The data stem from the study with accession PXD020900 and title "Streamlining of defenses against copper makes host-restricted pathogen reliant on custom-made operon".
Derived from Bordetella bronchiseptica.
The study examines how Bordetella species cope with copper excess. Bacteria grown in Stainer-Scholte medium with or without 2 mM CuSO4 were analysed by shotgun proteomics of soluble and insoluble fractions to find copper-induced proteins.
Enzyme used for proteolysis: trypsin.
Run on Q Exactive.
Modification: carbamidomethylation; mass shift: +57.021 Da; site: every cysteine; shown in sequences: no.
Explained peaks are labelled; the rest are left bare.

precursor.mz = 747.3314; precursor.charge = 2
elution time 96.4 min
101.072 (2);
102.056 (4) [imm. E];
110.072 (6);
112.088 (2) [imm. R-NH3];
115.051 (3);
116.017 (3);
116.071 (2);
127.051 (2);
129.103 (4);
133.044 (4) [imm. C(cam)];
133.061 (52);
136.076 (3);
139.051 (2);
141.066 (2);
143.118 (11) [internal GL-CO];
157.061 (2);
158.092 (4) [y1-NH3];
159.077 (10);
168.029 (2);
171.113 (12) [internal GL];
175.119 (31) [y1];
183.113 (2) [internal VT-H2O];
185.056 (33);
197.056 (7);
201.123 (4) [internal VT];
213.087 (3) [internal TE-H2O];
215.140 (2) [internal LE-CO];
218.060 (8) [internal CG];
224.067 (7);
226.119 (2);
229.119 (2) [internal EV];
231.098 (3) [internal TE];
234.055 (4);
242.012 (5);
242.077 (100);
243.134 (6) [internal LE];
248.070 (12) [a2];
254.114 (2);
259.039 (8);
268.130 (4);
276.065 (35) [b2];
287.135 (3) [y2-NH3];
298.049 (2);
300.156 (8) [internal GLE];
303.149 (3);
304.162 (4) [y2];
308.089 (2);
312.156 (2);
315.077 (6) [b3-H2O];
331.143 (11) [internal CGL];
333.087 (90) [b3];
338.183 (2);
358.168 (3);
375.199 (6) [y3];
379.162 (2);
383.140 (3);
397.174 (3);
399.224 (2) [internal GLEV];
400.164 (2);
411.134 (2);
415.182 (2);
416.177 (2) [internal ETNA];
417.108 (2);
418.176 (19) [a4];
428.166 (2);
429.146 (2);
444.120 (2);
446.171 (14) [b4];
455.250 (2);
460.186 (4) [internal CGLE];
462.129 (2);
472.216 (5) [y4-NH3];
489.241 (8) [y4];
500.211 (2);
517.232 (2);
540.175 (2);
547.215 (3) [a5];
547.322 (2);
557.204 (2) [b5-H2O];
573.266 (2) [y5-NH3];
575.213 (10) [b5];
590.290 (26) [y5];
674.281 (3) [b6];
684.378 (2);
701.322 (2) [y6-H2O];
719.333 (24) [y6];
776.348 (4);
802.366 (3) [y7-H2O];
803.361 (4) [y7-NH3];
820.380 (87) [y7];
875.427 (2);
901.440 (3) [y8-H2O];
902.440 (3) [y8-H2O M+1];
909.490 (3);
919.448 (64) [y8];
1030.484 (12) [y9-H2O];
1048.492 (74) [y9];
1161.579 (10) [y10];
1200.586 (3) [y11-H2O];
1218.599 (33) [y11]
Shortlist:
- DCGLEVTETNAER: 99%
PTMs: only the fixed ones; Molecular formula: C58H96N18O26S; Bonds covered: 11 of 12; From protein: 3-oxoacyl-[acyl-carrier-protein] synthase 2 (fabF, A0A0H3M192); Position in protein: 87-99